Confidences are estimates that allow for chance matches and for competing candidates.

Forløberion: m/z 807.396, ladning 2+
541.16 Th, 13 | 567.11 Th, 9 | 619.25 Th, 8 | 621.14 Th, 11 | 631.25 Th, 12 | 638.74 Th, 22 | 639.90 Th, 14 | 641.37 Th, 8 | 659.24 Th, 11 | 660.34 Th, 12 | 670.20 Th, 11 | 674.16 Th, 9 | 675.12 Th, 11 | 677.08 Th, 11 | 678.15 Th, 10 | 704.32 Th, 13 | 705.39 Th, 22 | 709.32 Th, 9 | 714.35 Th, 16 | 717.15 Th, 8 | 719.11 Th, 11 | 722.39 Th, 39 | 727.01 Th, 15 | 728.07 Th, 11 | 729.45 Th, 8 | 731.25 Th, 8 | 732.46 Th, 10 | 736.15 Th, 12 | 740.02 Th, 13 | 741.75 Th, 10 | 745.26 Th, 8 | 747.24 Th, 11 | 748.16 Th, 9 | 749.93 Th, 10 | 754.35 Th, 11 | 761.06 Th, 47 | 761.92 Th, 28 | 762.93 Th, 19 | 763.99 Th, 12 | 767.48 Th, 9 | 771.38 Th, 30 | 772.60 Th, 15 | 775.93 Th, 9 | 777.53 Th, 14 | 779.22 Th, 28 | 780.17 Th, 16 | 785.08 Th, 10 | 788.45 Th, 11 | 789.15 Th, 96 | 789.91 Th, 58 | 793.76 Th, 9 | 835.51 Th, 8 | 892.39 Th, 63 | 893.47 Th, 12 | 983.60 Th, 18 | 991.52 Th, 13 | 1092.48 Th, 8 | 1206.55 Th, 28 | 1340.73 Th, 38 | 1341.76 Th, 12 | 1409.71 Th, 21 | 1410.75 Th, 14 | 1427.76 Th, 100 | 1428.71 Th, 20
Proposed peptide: FIFNTVGGFDEISPA, secure
PTMs: none | Molecular formula: C76H108N16O23 | Calculated mass: 1612.7773 Da | Bonds covered: 8 of 14 | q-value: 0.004 | Organism: Homo sapiens | Precursor neutral mass: 1612.777 Da
Fragment matches:
631.25: y6
704.32: b6-H2O
705.39: b6-NH3
722.39: b6
779.22: b7
780.17: b7 M+1
835.51: y8
892.39: y9
893.47: y9 M+1
983.60: b9
991.52: y10
1092.48: y11
1206.55: y12
1340.73: b12
1341.76: b12 M+1
1409.71: b13-H2O
1410.75: b13-H2O M+1
1427.76: b13
1428.71: b13 M+1

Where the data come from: Organism of origin: Homo sapiens. Digestion of the proteins employed trypsin. The instrument in this experiment was LTQ Orbitrap Velos; ions were fragmented by CID. Fragment masses are of low resolution, good to about 0.5 m/z.